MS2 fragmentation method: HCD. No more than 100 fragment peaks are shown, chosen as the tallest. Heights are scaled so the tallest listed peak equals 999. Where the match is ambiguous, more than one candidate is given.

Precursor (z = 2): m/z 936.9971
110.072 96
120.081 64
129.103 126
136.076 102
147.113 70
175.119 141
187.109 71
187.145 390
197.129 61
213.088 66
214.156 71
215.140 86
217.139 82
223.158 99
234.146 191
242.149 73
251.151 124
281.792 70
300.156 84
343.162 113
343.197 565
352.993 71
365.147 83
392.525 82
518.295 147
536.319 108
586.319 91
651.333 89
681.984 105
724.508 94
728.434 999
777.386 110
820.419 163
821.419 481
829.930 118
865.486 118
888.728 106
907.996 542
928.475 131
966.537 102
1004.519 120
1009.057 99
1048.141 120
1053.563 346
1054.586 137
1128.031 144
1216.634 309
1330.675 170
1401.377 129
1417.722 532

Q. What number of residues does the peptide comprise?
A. The peptide has 17 residues.

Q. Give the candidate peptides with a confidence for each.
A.
- TLQLSNYSTHPIGNLSK - high, 99%

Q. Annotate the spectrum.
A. {"728.434": "y7+", "343.197": "b3+", "1417.722": "y13+", "821.419": "y15-NH3++", "187.145": "a2+", "1053.563": "y10+", "1216.634": "y11+", "234.146": "y2+", "1330.675": "y12+", "820.419": "b7+", "518.295": "y5+", "928.475": "parent-NH3++", "129.103": "y1-H2O+", "829.930": "y15++", "865.486": "y8+", "136.076": "Y immonium", "966.537": "y9+", "110.072": "H immonium", "215.140": "b2+", "365.147": "internal SNY", "242.149": "internal LQ", "214.156": "internal LQ-CO", "147.113": "y1+", "197.129": "b2-H2O+"}